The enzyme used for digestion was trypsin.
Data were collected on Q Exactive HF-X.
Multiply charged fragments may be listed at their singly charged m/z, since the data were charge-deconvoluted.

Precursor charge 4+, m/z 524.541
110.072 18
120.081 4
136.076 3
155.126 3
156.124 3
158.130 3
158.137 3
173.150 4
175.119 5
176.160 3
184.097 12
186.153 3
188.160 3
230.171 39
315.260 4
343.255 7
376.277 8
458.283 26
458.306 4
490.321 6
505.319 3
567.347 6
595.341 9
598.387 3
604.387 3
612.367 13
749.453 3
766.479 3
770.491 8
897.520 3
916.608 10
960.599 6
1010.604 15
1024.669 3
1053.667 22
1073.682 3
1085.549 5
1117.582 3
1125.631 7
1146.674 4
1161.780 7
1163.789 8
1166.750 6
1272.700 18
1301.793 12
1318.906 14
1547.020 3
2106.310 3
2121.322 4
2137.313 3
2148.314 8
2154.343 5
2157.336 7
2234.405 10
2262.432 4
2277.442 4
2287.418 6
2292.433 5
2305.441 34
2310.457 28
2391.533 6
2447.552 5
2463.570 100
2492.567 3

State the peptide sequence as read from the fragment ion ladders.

Precursor m/z 524.541, charge 4+, neutral mass 2094.135 Da.

y series, read from the C-terminus, beginning at water plus a proton (19.018):
y1 175.119: +156.101 = R
y? 766.479: +591.360 = a gap (residues unknown)
y? 897.520: +131.041 = M
y? 1010.604: +113.084 = L/I
y? 1125.631: +115.027 = D
y? 1272.700: +147.069 = F
Subtracting the last y ion from MH+: 822.44 = a gap (residues unknown)

b ions: N-terminus first, starting mass one proton (1.007):
b1 343.255: +342.248 = L/I with the terminal +229.16
b2 458.283: +115.028 = D
b3 595.341: +137.058 = H
b? 1085.549: +490.208 = a gap (residues unknown)

Across the two ladders, b 595.341 to the complement of y 1272.700: 228.11 = a gap that may be D + L/I, or E + V, or M + P (this step gives no order)

Reading, N- to C-terminus: [TMT6plex]-LDH[228.11 Da]FDLM[591.360 Da]R (unresolved stretches are given as masses). Mass does not tell L from I, so L stands for either.

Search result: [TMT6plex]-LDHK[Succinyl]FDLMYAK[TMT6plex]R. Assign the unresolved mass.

228.11 = K[Succinyl] (calculated 228.111)
591.360 = YAK[TMT6plex] (calculated 591.358)
Total: 2094.134 Da calculated, 2094.135 Da from the precursor.

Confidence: good
Peak assignments:
whole tag	230.171
b_2	458.283
Imm-H	110.072
y_8	1272.700
y_6	1010.604
b_3	595.341
y_7	1125.631
b_1	343.255
a_3	567.347
y_1	175.119
b_6	1085.549
a_1	315.260
Imm-F	120.081
Imm-Y	136.076
y_4	766.479
y_5	897.520
y_4-NH3	749.453